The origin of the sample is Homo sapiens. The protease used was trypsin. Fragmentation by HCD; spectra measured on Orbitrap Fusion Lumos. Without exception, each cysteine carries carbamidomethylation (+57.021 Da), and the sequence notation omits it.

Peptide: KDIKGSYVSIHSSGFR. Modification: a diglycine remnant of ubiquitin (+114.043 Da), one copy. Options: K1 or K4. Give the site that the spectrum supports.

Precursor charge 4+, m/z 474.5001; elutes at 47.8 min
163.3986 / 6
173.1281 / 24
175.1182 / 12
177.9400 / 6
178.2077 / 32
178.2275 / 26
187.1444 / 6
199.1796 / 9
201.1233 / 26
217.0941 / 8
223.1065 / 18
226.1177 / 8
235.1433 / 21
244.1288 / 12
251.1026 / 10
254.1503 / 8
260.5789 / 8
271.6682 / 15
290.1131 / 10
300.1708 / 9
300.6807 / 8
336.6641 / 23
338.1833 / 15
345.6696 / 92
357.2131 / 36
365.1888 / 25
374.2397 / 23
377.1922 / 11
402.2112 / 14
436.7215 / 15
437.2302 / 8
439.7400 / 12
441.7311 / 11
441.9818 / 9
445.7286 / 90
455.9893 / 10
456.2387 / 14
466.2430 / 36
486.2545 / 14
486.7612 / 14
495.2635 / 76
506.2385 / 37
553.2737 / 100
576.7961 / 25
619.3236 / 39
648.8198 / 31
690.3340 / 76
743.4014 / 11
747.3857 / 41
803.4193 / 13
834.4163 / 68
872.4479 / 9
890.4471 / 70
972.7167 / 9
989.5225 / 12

Putting the modification on K4 matches b(2) at 244.1288 and b(3) at 357.2131; putting it on K1 does not. The modification resides on K4; written in full, KDIK(gg)GSYVSIHSSGFR.

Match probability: 0.95
Ion assignments: 173.1281: internal-SI-28, 175.1182: y(1), 201.1233: internal-SI, 223.1065: internal-SY-28, 226.1177: b(2)-18, 244.1288: b(2), 251.1026: internal-SY, 336.6641: y(6)-18^2+, 338.1833: internal-SIH, 345.6696: y(6)^2+, 357.2131: b(3), 402.2112: y(7)^2+, 436.7215: y(8)-18^2+, 445.7286: y(8)^2+, 466.2430: y(4), 486.2545: y(9)-18^2+, 495.2635: y(9)^2+, 553.2737: y(5), 576.7961: y(10)^2+, 648.8198: y(12)^2+, 690.3340: y(6), 743.4014: b(6), 803.4193: y(7), 872.4479: y(8)-18, 890.4471: y(8), 989.5225: y(9)